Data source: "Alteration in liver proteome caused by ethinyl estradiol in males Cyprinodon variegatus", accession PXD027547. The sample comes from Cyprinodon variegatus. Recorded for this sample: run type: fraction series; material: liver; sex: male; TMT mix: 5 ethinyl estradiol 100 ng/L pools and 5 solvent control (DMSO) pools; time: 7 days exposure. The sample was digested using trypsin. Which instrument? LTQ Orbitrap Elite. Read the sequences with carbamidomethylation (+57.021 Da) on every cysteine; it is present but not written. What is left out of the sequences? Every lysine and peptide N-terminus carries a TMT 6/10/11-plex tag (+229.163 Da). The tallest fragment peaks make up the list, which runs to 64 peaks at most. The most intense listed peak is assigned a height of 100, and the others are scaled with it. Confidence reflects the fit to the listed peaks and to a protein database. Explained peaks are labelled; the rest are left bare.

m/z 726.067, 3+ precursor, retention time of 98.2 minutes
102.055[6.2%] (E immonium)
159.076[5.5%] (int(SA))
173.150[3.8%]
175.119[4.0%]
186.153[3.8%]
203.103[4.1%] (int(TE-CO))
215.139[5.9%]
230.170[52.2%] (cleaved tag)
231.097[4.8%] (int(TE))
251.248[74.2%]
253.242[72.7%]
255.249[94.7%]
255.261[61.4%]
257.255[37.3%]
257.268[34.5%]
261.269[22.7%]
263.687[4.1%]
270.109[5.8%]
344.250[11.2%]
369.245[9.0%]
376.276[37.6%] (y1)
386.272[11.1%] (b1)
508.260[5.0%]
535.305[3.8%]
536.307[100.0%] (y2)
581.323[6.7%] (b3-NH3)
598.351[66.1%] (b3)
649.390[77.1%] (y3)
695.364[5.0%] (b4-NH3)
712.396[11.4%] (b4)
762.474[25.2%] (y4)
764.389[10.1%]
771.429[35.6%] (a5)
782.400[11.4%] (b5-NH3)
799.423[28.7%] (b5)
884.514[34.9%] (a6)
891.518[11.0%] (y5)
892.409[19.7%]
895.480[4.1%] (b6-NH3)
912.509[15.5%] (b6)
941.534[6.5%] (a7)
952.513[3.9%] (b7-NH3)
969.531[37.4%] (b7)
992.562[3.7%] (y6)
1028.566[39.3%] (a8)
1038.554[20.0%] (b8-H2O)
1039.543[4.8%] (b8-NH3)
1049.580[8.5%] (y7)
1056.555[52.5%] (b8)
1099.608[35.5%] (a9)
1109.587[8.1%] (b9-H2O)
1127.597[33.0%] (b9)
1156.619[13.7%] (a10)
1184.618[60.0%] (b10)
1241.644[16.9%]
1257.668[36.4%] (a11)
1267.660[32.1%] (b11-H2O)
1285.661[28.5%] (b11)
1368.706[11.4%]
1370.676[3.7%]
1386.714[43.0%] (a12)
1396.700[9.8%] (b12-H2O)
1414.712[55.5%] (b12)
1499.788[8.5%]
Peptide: RPDNSLGSAGTEILCK
Estimated probability: 0.99
Explained intensity: 67%
Cleavages seen: 14 of 15
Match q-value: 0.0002
Measured neutral mass: 2175.179 Da